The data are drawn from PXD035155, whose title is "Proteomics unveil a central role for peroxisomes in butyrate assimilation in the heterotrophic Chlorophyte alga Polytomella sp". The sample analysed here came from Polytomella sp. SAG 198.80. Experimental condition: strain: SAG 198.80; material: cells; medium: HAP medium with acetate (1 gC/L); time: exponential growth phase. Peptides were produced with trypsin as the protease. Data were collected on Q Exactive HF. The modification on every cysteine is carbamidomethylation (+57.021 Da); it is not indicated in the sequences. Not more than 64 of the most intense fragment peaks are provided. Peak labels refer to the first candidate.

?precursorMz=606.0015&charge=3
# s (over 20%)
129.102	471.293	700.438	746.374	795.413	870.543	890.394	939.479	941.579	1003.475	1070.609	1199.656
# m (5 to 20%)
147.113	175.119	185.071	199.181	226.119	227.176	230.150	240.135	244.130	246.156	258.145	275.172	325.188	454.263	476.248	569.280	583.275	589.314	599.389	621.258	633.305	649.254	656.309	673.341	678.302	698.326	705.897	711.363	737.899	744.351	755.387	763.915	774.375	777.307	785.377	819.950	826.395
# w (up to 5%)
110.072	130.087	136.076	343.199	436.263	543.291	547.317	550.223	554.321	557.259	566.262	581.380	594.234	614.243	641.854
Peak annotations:
  147.113 y1 +K
  275.172 y2 +Q
  471.293 y4 +PV
  599.389 y5 +K
  700.438 y6 +T
  870.543 y8 +GL
  941.579 y9 +A
  1070.609 y10 +E
  1199.656 y11 +E
  737.899 y13++ +KM[Oxidation]
  795.413 y14++ +D
  227.176 b2 +IL
  746.374 b6
  1003.475 b9 +EAG
  129.102 y1-H2O
  130.087 y1-NH3
  258.145 y2-NH3
  454.263 y4-NH3
  705.897 y13-CH4SO++
  939.479 b9-CH4SO
  199.181 a2
  230.150 TK internal
  244.130 DK internal
  325.188 PVQ internal
  343.199 AGLT internal
Rank 1: ILDKM[Oxidation]EEAGLTKPVQK (confident, 99%)
Modifications: oxidation on M5 | Elemental formula: C79H138N20O26S | Monoisotopic mass: 1814.9812 Da | Error: +0.8 ppm | Share of listed intensity explained: 63% | Cleavages seen: 12 of 15 | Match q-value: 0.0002 | From protein: ABC transporter domain-containing protein (PPAR00522_LOCUS490, A0A7S0UP19) | Position in protein: 337-352 | Measured neutral mass: 1814.983 Da | Residues whose order the peaks leave open: K4-M5, P13-V14